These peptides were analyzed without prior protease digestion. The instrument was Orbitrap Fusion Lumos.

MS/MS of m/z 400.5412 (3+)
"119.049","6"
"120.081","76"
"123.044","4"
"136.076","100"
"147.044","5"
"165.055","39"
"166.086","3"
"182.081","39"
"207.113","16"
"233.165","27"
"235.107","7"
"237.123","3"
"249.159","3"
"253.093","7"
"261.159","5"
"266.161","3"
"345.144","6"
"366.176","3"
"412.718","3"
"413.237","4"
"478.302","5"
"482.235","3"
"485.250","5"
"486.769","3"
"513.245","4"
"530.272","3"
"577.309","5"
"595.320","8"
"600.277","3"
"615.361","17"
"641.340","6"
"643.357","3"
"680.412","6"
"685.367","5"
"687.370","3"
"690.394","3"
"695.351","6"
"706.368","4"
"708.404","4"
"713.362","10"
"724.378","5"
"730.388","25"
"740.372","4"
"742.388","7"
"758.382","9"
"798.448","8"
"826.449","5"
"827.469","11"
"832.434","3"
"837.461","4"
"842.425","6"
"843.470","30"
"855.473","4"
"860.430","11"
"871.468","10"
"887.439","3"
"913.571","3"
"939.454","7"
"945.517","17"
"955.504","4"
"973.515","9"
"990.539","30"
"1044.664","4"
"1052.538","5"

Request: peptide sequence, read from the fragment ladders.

In neutral form, the 3+ precursor at m/z 400.5412 has a mass of 1198.602 Da.

Series: y; read from: C-terminus; start: water plus a proton (19.018):
y1 182.081: +163.063 = Y
y2 345.144: +163.063 = Y
y? 687.370: +342.226 = a stretch that the mass alone does not identify
y? 939.454: +252.084 = maybe D + H; order not shown
y? 1052.538: +113.084 = L/I
The last y ion falls 147.07 short of MH+, which corresponds to F

Stepping through the b ions from the N-terminus, beginning from a proton (1.007):
b2 261.159: +260.152 = maybe F + L/I; order not shown
b4 513.245: +252.086 = maybe D + H; order not shown
b5 641.340: +128.095 = K
b6 742.388: +101.048 = T
b7 855.473: +113.085 = L/I
The gap from the last b ion to the whole peptide (MH+, less water) is 326.13, which corresponds to perhaps Y + Y

Combined: FL(252.086 Da)KTLYY. These steps give only the mass of each gap. L is written for L/I.

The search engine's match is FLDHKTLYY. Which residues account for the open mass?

252.086 Da is DH, whose residues add up to 252.086.
The peptide's calculated mass is 1198.602 Da.

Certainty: very high, 99%
Peak assignments: imm(Y) 136.08; imm(F) 120.08; y1 182.08; a2 233.17; y7 939.45; internal DH 253.09; b6 742.39; y2 345.14; b5 641.34; y8 1052.54; a4 485.25; b6-H2O 724.38; b2 261.16; b7-H2O 837.46; b4 513.25; b7 855.47; internal HK 266.16; y6²⁺ 412.72; internal LDH 366.18; y5 687.37; internal DHKT 482.24